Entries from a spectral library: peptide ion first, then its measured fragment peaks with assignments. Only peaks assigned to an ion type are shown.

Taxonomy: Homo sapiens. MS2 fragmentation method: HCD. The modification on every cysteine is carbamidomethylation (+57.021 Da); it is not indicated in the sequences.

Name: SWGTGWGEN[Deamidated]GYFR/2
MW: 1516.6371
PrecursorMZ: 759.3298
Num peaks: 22
120.081 180 Imm-F
131.082 61 internal-GT-CO
136.076 389 Imm-Y
159.077 206 internal-GT
159.092 316 Imm-W
175.119 365 y1+
246.124 857 a2+
274.119 597 b2+
331.140 164 b3+
402.175 61 internal-WGTG
471.196 82 b5-H2O+
542.272 662 y4+
613.764 79 y11-H2O++
640.276 67 y5-NH3+
657.297 481 y5+
786.340 138 y6+
843.362 999 y7+
1029.445 318 y8+
1086.463 527 y9+
1187.511 194 y10+
1226.522 124 y11-H2O+
1244.532 864 y11+
Estimated confidence: fairly confident

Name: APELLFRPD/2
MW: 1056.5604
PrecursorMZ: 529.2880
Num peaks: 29
120.081 22 Imm-F
141.103 181 a2+
169.097 258 b2+
199.108 28 internal-PE-CO
199.181 124 internal-LL-CO
215.140 22 internal-EL-CO
227.103 181 internal-PE
227.176 86 internal-LL
231.098 164 y2+
243.134 48 internal-EL
280.131 25 b3-H2O+
298.141 320 b3+
340.186 126 internal-PEL
383.230 88 a4+
387.199 166 y3+
411.225 205 b4+
414.242 76 b7++
453.270 29 internal-PELL
493.770 999 y8++
496.313 72 a5+
524.310 131 b5+
534.268 647 y4+
647.353 631 y5+
671.375 53 b6+
760.438 562 y6+
827.479 153 b7+
871.476 78 y7-H2O+
889.480 488 y7+
986.528 48 y8+
Estimated confidence: confident

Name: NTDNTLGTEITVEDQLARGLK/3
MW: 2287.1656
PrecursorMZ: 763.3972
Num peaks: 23
101.071 92 Imm-Q
102.055 219 Imm-E
129.102 440 y1-H2O+
130.086 208 y1-NH3+
147.113 639 y1+
188.103 427 a2+
198.088 99 b2-H2O+
216.098 545 b2+
313.114 114 b3-H2O+
331.123 106 b3+
473.316 91 y4+
544.354 111 y5+
785.494 130 y7+
815.445 863 y15++
815.943 999 y15++ isotope
871.987 789 y16++
971.005 99 y18-NH3++
979.535 113 y18++
1029.564 428 y9+
1037.039 318 y19++
1087.568 282 y20++
1128.624 123 y10+
1229.674 262 y11+
Estimated confidence: confident